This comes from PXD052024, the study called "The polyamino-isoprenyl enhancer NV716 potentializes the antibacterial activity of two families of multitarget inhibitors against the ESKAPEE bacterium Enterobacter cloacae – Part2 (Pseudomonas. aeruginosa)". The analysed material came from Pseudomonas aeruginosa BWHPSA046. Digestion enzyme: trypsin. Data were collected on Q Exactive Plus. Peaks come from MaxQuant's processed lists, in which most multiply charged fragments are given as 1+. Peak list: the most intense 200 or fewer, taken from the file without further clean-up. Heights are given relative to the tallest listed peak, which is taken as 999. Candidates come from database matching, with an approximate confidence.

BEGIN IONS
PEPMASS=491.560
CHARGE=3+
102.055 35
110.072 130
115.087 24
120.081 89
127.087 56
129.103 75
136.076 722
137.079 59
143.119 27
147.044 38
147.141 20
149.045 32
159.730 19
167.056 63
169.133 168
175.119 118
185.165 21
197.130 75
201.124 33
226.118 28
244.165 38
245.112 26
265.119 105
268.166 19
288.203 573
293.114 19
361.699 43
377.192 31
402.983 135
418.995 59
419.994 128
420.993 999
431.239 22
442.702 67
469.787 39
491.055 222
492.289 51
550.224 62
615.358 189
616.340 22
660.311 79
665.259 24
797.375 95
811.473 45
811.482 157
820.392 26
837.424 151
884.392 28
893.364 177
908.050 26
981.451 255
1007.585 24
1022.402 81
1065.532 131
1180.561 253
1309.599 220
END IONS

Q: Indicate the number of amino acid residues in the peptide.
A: Residues: 11.

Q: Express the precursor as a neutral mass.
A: 1471.658 Da, i.e. (m/z − 1.00728) × 3.

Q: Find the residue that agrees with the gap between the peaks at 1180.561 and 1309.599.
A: The spacing of 129.038 matches glutamate (E), whose residue mass is 129.043.

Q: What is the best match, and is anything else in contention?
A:
  YEDLDDRYDLR: 99%

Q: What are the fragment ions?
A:
- 102.055: E immonium
- 136.076: Y immonium
- 137.079: Y immonium 13C
- 175.119: y(1)
- 265.119: a(2)
- 288.203: y(2)
- 293.114: b(2)
- 361.699: y(5)^2+
- 550.224: DDRY internal
- 820.392: y(6)-NH3
- 837.424: y(6)
- 1065.532: y(8)
- 1180.561: y(9)
- 1309.599: y(10)

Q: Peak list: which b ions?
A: b2.

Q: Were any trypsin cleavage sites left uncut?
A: Yes, 1; the enzyme did not cut after R7.